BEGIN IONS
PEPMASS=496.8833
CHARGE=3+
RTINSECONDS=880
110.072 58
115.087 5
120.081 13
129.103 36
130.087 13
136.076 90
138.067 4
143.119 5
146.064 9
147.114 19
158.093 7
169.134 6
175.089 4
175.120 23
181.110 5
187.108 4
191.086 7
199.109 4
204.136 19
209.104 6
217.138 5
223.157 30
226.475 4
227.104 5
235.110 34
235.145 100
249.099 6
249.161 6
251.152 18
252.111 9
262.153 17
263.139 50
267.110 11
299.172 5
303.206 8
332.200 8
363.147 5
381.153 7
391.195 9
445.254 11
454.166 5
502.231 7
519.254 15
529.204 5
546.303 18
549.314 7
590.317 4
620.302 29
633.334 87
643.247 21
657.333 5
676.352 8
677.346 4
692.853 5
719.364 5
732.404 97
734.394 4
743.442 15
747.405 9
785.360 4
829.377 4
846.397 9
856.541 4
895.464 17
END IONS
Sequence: DFEHNPETQESR
ID confidence: confident, 99%
PTMs: none
Elemental formula: C61H89N19O25
Error: +0.2 ppm
Matched intensity: 24%
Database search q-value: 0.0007
Stretches of unproven order: D1-H4, P6-E7
Annotation: Imm-H 110.07; Imm-F 120.08; y1-NH3 158.09; y1 175.12; a2 235.11; y2 262.15; int EHN 381.15; y3 391.20; y4-NH3 502.23; y4 519.25; b4 529.20; y5 620.30; b5 643.25; y7-NH3 829.38; y7 846.40

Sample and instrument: Enzyme: trypsin. Note that fragmentation was by HCD.